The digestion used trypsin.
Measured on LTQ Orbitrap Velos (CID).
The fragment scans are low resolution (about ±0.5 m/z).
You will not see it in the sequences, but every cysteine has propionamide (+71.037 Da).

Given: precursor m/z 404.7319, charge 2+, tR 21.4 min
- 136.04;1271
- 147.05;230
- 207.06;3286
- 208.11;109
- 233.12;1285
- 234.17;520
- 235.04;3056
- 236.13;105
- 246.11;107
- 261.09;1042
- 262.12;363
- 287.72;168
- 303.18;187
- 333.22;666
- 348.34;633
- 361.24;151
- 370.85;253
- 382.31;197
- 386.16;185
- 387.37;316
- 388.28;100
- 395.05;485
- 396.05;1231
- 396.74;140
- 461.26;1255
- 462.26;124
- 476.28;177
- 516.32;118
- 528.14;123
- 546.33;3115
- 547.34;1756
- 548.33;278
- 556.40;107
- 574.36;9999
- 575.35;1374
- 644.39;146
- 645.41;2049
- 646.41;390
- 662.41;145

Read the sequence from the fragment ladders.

The precursor appears at m/z 404.7319 with charge 2+; its neutral mass is 807.449 Da.

y series (read from the C-terminus; start 19.018, water plus a proton):
y1 147.05: +128.03 = K/Q
y ion 333.22: +186.17 = a gap consistent with W, or A + D, or E + G, or S + V
y ion 461.26: +128.04 = K/Q
y ion 574.36: +113.10 = L/I
y ion 645.41: +71.05 = A
MH+ - last y ion: 163.05 = Y

b series, N-terminal residue first, counted from a proton (1.007):
b2 235.04: +234.03 = a gap consistent with A + Y, or F + S, or H + P, or M(+15.99) + S
b3 348.34: +113.30 = L/I
b4 476.28: +127.94 = K/Q
From the end of the b ladder to the whole peptide (MH+, less water): 314.17 = a gap consistent with K/Q + W

Putting the steps together: YAL(K/Q)<186.17>(K/Q). This is not a full sequence. Read L as L or I.

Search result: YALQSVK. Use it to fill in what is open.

SV accounts for the 186.17 gap (calc. 186.100).
The whole peptide comes to 807.449 Da, against 807.449 measured.

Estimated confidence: high
Annotation: 574.36 is y5+; 207.06 is a2+; 546.33 is b5-NH3+; 235.04 is b2+; 645.41 is y6+; 575.35 is y5+ iso1; 461.26 is y4+; 396.05 is parent-H2O++; 333.22 is y3+; 348.34 is b3+; 646.41 is y6+ iso1; 147.05 is y1+; 476.28 is b4+; 462.26 is y4+ iso1